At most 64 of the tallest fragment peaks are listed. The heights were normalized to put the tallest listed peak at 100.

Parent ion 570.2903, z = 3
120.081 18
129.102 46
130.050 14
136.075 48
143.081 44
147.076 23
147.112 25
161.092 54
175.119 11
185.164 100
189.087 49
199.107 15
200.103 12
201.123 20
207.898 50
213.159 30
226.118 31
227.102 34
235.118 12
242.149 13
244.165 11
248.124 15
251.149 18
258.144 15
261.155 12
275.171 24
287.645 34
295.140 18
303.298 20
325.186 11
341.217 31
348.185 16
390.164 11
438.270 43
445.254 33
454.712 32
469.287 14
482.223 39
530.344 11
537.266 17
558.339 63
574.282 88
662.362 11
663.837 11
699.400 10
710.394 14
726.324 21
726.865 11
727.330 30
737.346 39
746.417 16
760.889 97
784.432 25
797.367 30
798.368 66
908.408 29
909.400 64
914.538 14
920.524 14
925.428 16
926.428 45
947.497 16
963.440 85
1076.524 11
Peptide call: STPPHLIPEYPESNK
Est. probability: 99%
Not ruled out: none
Molecular formula: C77H117N19O25; Precursor error: +1.3 ppm; Bond coverage: 9 of 14; Observed mass: 1707.849 Da
Ions assigned: 760.889 (y13 2+), 574.282 (y5), 963.440 (y8), 558.339 (int. PPHLI), 161.092 (a2), 189.087 (b2), 136.075 (imm Y), 129.102 (y1-H2O), 482.223 (y8 2+), 737.346 (y6), 287.645 (y5 2+), 445.254 (int. PPHL), 147.112 (y1), 348.185 (y3), 746.417 (b7), 258.144 (a3), 261.155 (y2), 1076.524 (y9), 390.164 (int. PEY), 663.837 (y11 2+)

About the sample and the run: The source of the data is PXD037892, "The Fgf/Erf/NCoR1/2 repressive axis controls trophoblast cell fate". Sample species: Mus musculus. Sample conditions: strain: TSGFP trophoblast stem cell line; material: trophoblast stem cells; genotype: Tbl1x-3xFlag overexpression; treatment: PD0325901; dose: 3 µM; extract: anti-FLAG co-immunoprecipitation of nuclear extract, on-bead digest; method: Q Exactive HF. Proteolysis was carried out with trypsin. Fragmented using HCD.